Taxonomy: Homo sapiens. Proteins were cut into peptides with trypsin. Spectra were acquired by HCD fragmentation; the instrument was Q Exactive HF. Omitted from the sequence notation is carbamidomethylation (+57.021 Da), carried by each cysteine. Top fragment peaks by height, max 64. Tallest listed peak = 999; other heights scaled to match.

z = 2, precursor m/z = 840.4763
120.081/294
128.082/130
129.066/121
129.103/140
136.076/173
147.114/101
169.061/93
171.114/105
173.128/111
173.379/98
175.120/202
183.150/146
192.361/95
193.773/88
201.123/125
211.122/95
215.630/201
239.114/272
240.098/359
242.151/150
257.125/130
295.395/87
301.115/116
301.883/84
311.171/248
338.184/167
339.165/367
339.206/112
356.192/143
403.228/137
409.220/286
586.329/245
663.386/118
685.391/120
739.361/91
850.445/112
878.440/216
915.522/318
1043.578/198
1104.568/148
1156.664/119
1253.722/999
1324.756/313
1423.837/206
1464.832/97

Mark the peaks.
175.120 = y_1 +R, 915.522 = y_8, 1043.578 = y_9 +Q, 1156.664 = y_10 +L, 1253.722 = y_11 +P, 1324.756 = y_12 +A, 1423.837 = y_13 +V, 257.125 = b_2 +QQ, 356.192 = b_3 +V, 239.114 = b_2-H2O, 240.098 = b_2-NH3, 338.184 = b_3-H2O, 339.165 = b_3-NH3, 409.220 = b_4-H2O, 171.114 = internal VA, 173.128 = internal VT-CO, 201.123 = internal VT, 242.151 = internal LQ

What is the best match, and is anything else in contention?
QQVAPLQANEVTLLR
Probability: 99%
Could also be: none close

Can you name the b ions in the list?
b2 and b3.

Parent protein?
Dynein axonemal heavy chain 9 (DNAH9, Q9NYC9), residues 1210 to 1224.

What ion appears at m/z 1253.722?
What appears at m/z 1253.722 is y_11, namely the last 11 residues (PLQANEVTLLR), charge 1+.

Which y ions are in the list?
y1, y8, y9, y10, y11, y12 and y13.